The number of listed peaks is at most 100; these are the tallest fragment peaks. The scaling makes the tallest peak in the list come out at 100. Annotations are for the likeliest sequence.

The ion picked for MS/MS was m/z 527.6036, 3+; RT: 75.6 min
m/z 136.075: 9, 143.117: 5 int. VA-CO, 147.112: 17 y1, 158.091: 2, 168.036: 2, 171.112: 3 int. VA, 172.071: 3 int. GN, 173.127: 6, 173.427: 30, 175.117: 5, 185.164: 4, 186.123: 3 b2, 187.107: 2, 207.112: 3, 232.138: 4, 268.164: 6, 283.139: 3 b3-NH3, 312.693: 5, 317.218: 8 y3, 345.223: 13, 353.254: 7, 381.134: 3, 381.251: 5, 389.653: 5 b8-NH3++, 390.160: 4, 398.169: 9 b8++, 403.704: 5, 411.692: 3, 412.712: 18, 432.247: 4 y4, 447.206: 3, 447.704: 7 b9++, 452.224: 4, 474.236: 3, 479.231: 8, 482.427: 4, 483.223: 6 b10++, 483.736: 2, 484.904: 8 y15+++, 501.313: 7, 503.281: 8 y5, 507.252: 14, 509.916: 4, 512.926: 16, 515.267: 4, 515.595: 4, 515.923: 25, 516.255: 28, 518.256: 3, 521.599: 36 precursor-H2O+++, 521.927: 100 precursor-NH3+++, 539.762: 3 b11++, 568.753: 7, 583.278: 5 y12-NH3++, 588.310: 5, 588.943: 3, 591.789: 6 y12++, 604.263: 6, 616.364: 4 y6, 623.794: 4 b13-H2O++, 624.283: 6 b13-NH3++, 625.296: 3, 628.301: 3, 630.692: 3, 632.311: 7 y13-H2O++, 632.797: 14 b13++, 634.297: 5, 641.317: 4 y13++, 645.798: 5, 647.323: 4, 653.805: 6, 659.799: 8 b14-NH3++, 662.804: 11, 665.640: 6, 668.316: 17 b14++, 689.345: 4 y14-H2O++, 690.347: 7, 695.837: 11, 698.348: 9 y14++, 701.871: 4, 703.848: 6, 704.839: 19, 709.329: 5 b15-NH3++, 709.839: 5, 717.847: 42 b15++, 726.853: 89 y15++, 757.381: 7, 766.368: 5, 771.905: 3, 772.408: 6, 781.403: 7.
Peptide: KGNVTAADVAIADAVK with a calcium ion in place of two protons (+37.947 Da) (unlocalised) (confidence 90%)
From protein: Glucan-binding YG repeat protein (ABID13_002364, A0ABV2FXG7)
Residues: 502-517
Organism: Enterocloster citroniae

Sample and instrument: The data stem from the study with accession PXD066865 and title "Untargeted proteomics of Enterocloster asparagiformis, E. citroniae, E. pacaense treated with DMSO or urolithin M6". The sample: material: cell lysate; treatment: vehicle (DMSO); time: 4 h. Digestion was done with trypsin. The measurements were made on Orbitrap Fusion.